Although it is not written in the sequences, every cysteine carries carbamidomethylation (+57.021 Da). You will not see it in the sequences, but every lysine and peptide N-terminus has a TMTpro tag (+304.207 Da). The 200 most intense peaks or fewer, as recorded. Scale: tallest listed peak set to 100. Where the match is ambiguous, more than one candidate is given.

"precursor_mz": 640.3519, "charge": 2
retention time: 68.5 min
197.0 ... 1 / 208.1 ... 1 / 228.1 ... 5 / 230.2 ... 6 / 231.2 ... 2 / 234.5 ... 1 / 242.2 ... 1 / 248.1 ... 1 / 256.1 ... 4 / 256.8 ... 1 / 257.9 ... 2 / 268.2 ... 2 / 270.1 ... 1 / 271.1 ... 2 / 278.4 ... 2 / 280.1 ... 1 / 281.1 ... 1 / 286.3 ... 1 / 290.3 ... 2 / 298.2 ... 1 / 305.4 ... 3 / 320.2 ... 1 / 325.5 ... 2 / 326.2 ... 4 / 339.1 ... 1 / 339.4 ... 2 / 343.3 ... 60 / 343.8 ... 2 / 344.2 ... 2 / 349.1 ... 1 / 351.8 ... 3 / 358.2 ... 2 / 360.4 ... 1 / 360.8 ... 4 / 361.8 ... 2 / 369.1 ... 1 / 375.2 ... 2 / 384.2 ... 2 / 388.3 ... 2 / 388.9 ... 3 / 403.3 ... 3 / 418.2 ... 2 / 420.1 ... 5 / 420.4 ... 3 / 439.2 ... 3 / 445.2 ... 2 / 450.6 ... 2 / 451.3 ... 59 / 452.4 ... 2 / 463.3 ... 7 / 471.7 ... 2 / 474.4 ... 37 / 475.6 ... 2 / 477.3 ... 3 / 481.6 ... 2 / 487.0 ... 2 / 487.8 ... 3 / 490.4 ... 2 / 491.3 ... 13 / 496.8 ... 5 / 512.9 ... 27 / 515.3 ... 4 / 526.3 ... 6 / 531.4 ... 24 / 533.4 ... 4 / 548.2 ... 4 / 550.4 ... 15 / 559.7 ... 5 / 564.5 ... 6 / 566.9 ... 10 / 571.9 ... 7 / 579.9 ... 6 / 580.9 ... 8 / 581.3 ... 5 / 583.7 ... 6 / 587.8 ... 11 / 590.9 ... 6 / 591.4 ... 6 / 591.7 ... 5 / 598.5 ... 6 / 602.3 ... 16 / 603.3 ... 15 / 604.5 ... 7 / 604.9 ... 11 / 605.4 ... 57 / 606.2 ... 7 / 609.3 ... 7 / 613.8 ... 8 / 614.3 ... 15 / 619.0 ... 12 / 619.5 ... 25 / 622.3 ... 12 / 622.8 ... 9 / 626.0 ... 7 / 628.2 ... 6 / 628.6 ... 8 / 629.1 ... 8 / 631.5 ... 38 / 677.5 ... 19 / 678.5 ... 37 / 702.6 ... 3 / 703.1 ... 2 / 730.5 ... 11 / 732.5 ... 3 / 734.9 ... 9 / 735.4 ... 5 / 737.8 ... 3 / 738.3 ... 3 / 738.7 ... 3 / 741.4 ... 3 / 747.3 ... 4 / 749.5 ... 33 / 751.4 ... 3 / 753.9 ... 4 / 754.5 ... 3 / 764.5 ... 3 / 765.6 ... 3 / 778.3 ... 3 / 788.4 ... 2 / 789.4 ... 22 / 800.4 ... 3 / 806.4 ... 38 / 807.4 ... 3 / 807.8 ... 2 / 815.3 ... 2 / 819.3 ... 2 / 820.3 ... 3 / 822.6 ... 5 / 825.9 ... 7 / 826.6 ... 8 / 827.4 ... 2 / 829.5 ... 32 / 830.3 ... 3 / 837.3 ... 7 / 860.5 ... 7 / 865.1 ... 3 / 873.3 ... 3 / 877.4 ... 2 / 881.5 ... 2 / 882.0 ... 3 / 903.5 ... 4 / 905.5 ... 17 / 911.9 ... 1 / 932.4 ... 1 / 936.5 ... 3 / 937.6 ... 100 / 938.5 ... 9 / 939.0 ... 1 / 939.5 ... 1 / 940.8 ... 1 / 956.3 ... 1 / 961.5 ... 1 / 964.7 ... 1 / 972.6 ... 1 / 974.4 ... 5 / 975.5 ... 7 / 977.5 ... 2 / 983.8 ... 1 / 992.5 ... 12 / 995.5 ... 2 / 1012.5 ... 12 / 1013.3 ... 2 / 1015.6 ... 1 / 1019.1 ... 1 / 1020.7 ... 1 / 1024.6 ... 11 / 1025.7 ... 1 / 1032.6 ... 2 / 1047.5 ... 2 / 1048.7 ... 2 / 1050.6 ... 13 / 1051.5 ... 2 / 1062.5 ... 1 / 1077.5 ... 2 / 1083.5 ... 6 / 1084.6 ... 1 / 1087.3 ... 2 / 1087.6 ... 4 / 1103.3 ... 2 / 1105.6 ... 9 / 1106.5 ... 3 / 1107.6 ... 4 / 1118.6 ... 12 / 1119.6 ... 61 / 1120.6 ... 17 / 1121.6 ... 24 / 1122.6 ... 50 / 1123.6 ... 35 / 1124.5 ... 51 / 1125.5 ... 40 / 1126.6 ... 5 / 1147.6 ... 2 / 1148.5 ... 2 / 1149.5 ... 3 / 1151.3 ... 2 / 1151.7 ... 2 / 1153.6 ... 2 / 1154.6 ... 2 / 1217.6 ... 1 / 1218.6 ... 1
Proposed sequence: WGEEVSLR - 0.90
Precursor mass error: -0.0 ppm
Intensity explained: 15%
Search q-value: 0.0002
Organism: Streptomyces formicae
Stretches of unproven order: none
Assigned peaks: [(375.2, "y3"), (463.3, "a1"), (474.4, "y4"), (491.3, "b1"), (548.2, "b2"), (603.3, "y5"), (604.5, "y5 M+1"), (631.5, "prec-H2O++"), (732.5, "y6"), (788.4, "b4-H2O"), (789.4, "y7"), (806.4, "b4"), (807.4, "b4 M+1"), (905.5, "b5"), (992.5, "b6"), (1087.6, "b7-H2O"), (1105.6, "b7"), (1106.5, "b7 M+1")]

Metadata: Origin (species): Streptomyces formicae. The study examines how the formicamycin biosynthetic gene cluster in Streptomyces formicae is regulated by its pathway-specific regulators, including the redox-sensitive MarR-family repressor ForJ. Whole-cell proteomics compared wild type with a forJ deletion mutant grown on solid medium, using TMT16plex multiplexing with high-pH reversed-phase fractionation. The peptides result from digestion with trypsin. Precursors were fragmented using CID; instrument: Orbitrap Eclipse. Low-resolution MS/MS; allow 0.5 m/z on fragment masses.